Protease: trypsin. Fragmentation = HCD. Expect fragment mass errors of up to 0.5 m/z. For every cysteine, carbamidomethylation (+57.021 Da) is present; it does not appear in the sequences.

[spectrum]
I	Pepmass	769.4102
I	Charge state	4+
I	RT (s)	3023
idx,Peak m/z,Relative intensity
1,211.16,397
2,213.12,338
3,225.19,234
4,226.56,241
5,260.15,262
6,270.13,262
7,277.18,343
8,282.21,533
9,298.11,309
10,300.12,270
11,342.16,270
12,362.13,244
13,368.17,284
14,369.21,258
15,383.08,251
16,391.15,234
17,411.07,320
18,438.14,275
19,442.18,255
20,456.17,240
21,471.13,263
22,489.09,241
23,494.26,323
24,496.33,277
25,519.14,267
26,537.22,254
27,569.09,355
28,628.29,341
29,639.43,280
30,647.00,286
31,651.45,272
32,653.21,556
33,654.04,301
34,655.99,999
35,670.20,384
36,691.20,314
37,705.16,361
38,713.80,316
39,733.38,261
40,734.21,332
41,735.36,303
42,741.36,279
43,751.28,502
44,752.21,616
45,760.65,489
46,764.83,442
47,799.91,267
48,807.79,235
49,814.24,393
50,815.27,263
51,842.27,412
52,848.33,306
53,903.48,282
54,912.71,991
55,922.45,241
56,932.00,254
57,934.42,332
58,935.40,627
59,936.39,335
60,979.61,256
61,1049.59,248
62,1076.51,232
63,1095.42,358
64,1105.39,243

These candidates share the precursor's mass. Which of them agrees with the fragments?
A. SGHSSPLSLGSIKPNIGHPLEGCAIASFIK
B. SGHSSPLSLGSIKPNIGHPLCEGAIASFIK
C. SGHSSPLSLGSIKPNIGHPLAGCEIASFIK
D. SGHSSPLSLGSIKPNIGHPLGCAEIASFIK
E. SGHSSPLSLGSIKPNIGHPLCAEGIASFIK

Candidate E.

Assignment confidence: near certain
Peak annotations: 912.71 [y17(2+)] | 935.40 [y9] | 282.21 [b3] | 764.83 [p-H2O(4+)] | 1095.42 [y10] | 277.18 [b6(2+)] | 936.39 [y9 isotope] | 934.42 [b19(2+)] | 494.26 [y4] | 368.17 [y7(2+) or b8-H2O(2+)] | 438.14 [b5-H2O] | 651.45 [y18(3+)] | 799.91 [b24(3+)] | 260.15 [y2] | 932.00 [y27(3+)] | 1105.39 [y21(2+) or b12-H2O] | 456.17 [b5] | 1076.51 [y20(2+)]